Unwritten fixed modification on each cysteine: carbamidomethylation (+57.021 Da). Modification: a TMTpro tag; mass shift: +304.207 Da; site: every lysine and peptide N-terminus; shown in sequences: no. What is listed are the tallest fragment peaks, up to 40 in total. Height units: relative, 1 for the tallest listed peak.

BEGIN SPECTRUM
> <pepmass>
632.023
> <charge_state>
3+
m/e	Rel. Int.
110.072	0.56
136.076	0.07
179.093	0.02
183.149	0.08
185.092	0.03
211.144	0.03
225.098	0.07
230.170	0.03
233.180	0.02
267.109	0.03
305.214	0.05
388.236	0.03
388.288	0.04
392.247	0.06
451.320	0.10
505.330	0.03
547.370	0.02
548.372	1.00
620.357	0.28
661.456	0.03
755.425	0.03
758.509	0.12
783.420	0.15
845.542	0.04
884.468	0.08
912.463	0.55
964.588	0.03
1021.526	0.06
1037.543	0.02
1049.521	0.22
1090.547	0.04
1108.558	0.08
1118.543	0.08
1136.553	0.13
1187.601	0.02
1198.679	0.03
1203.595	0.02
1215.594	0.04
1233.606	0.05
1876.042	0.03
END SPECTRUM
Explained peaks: 110.072 = Imm-H, 136.076 = Imm-Y, 183.149 = int(PI-CO), 185.092 = int(SP), 211.144 = int(PI), 225.098 = int(HS), 267.109 = int(EH), 305.214 = tag ion, 392.247 = b1, 451.320 = y1, 505.330 = b2, 548.372 = y2, 620.357 = b3, 661.456 = y3, 755.425 = a4, 758.509 = y4, 783.420 = b4, 845.542 = y5, 884.468 = a5, 912.463 = b5, 964.588 = y6-H2O, 1021.526 = a6, 1049.521 = b6, 1108.558 = a7, 1118.543 = b7-H2O, 1136.553 = b7, 1215.594 = b8-H2O, 1233.606 = b8
Call: SIDYEHSPIPK (confidence 0.99)
Molecular formula: C74[13C]14H138N16[15N]4O25; Calculated monoisotopic mass: 1893.0493 Da; Explained intensity: 92%; From protein: Growth hormone-inducible transmembrane protein (GHITM, A0A9F2Q2S4); Residues the ladder does not order: none

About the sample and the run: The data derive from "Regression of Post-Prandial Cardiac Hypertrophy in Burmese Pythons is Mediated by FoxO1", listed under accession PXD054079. Taxon: Python bivittatus. Sample conditions: material: heart ventricle tissue; mixed: pooled feeding timepoints (TMT multiplex). Digested with trypsin. MS/MS acquired on Q Exactive HF-X. Note that fragments of known charge are reported as if singly charged.